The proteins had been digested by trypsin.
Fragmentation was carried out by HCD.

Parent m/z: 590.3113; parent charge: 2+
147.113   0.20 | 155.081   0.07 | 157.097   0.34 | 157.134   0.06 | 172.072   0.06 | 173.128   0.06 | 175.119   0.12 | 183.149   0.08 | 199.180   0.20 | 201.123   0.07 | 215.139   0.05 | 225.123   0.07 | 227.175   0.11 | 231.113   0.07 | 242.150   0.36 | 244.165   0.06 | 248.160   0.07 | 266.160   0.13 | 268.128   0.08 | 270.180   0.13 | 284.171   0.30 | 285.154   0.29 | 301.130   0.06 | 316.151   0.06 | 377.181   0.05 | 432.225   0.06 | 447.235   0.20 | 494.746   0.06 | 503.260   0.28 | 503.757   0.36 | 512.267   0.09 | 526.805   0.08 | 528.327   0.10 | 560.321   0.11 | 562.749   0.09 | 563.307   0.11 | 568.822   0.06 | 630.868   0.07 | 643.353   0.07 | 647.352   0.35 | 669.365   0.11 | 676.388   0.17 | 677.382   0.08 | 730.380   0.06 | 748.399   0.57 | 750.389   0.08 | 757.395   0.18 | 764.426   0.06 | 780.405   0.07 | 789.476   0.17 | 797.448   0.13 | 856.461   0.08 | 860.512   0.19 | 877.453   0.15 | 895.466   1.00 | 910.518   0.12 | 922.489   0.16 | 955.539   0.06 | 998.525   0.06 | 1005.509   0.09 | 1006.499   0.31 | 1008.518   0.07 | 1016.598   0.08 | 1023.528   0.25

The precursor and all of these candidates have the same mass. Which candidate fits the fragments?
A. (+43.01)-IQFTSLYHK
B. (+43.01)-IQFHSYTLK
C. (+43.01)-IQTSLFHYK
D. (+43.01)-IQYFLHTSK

It is A, (+43.01)-IQFTSLYHK. Matched b and y ions by option: 12 for A, 8 for B, 7 for C and 6 for D.

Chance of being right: 0.99
Peak assignments:
y1	147.113
b1	157.097
int(SL-CO)	173.128
int(SL)	201.123
y2-H2O	266.160
b2-NH3	268.128
y2	284.171
b2	285.154
int(YH)	301.130
int(QFT)	377.181
b3	432.225
y3	447.235
y8-H2O 2+	503.260
y8-NH3 2+	503.757
y8 2+	512.267
y4	560.321
y5	647.352
y6	748.399
y7-H2O	877.453
y7	895.466
y8-H2O	1005.509
y8-NH3	1006.499
y8	1023.528